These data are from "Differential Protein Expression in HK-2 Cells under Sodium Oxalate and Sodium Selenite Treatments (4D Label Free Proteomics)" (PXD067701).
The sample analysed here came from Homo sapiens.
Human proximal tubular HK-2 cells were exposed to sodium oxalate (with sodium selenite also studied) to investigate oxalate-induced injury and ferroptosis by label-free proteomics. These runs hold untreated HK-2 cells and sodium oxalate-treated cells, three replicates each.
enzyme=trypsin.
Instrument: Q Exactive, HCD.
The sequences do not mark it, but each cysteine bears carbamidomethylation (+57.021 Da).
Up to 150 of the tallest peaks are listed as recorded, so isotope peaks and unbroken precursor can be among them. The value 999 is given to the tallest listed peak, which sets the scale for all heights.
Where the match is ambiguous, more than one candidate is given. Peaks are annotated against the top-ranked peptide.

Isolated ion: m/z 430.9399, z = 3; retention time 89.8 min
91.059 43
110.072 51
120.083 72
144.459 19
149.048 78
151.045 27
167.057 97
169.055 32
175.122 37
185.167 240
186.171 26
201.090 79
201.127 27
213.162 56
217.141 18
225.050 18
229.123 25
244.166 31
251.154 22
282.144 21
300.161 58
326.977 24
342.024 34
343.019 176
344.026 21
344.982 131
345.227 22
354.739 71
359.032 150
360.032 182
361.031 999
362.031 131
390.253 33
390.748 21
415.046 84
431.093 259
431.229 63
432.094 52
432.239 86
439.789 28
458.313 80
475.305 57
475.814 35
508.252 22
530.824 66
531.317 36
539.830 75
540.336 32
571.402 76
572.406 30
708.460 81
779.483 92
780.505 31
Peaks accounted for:
m/z 175.12: y1
m/z 345.23: y3
m/z 458.31: y4
m/z 571.40: y5
m/z 708.46: y6
m/z 354.74: y6(2+)
m/z 779.48: y7
m/z 390.25: y7(2+)
m/z 439.79: y8(2+)
m/z 475.31: y9(2+)
m/z 539.83: y10(2+)
m/z 213.16: b2
m/z 530.82: y10-H2O(2+)
m/z 531.32: y10-NH3(2+)
m/z 185.17: a2
m/z 300.16: internal-VEA
m/z 110.07: imm(H)
m/z 186.17: a2 isotope
m/z 540.34: y10(2+) isotope
m/z 572.41: y5 isotope
Suggested sequence: LVEAVAHILGIR
Conf.: 99%
Alternatives: -
Mods: none; Error: +12.3 ppm; Explained intensity: 29%; Protein match: Fatty acid synthase (FASN, P49327); Organism: Homo sapiens; Observed mass: 1289.798 Da